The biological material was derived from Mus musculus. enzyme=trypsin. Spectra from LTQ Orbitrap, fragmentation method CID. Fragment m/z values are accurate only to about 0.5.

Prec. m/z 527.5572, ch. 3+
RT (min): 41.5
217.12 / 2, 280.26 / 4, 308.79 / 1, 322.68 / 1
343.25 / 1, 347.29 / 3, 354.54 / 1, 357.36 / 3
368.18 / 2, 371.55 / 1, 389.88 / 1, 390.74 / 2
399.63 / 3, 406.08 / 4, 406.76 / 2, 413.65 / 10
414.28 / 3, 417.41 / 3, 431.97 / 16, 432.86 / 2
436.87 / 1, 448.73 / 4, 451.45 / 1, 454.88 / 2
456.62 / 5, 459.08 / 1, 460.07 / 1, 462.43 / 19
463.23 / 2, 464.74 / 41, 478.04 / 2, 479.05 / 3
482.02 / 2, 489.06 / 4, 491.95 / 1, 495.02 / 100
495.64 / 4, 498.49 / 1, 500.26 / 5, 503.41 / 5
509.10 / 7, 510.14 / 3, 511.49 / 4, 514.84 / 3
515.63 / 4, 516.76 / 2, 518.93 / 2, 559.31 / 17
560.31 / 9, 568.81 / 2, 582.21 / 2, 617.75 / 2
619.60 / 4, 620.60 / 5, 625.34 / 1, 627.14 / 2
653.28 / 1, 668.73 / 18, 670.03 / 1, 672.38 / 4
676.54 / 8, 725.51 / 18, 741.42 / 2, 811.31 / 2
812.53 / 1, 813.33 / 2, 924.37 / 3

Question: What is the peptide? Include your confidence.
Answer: MLRT(ph)C(cam)S(ph)LPDLSK 0.99

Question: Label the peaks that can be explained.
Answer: {"495.02": "precursor-H3PO4³⁺", "462.43": "y(4)", "725.51": "y(11)²⁺", "668.73": "y(10)²⁺ or b(11)-H3PO4²⁺", "559.31": "y(5)", "413.65": "y(10)-H3PO4³⁺", "676.54": "y(11)-H3PO4²⁺", "500.26": "y(8)²⁺", "406.08": "b(6)-H3PO4²⁺", "280.26": "y(5)²⁺", "672.38": "y(6)", "347.29": "y(3)", "924.37": "b(7)-H3PO4", "568.81": "b(9)-H3PO4²⁺", "811.31": "b(6)-H3PO4", "463.23": "y(4) 13C"}

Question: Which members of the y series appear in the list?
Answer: y3, y4, y5, y6, y8 and y11.

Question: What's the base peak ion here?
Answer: The peak at m/z 495.02 is assigned to precursor-H3PO4³⁺, which represents the whole peptide after loss of phosphoric acid.

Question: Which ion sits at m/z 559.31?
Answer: The peak at m/z 559.31 is the ion y(5), which here means the last 5 residues (PDLSK), charge 1+.